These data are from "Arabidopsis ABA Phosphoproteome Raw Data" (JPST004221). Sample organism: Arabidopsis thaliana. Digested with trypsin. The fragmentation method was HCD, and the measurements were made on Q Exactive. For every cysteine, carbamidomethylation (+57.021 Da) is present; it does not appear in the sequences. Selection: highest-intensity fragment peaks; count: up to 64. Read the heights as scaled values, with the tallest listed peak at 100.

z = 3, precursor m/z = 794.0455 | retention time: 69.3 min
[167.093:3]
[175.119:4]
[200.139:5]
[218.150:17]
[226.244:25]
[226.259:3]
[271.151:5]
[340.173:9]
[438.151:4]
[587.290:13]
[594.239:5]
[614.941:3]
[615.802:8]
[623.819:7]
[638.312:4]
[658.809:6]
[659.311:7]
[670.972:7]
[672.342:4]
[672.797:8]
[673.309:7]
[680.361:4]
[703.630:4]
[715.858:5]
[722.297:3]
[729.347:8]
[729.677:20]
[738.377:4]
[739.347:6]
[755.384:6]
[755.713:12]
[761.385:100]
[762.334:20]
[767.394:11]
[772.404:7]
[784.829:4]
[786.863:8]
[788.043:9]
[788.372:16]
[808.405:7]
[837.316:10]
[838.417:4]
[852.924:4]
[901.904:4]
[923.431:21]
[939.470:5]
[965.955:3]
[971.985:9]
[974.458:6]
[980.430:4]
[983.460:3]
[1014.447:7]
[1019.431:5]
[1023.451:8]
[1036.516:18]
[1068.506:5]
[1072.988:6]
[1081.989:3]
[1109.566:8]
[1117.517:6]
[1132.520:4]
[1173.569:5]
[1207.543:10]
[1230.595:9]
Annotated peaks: 761.39 = precursor-H3PO4^3+; 923.43 = y9; 1036.52 = y10; 218.15 = y2; 788.37 = precursor-NH3^3+; 587.29 = y11^2+; 837.32 = b7; 1207.54 = b11; 788.04 = precursor-H2O^3+; 340.17 = b3-H3PO4; 1230.60 = y12; 971.99 = y19^2+; 729.35 = b13^2+; 786.86 = b14^2+; 1023.45 = b19-H2O^2+; 1109.57 = b11-H3PO4; 615.80 = y12^2+; 808.41 = y8; 772.40 = y15^2+; 623.82 = b12-H3PO4^2+; 739.35 = b7-H3PO4; 1072.99 = b20-H2O^2+; 1117.52 = b21^2+; 715.86 = y14^2+; 1019.43 = b9-H2O; 1173.57 = y11; 594.24 = b5; 200.14 = y2-H2O; 271.15 = b2; 939.47 = b9-H3PO4; 901.90 = b16^2+; 1132.52 = b10-H2O; 438.15 = b3; 680.36 = b13-H3PO4^2+; 672.34 = y13^2+; 852.92 = b16-H3PO4^2+; 980.43 = b18-NH3^2+; 983.46 = b19-H3PO4^2+; 1081.99 = b20^2+; 722.30 = b6
Likeliest peptide: RNS[Phospho]GVQDLSLGHLDTESSSVAK
Match confidence: 99%
PTMs: phosphorylation on S3
Chemical formula: C94H159N30O40P
Theoretical neutral mass: 2379.1067 Da
Backbone bonds with an ion: 15 of 21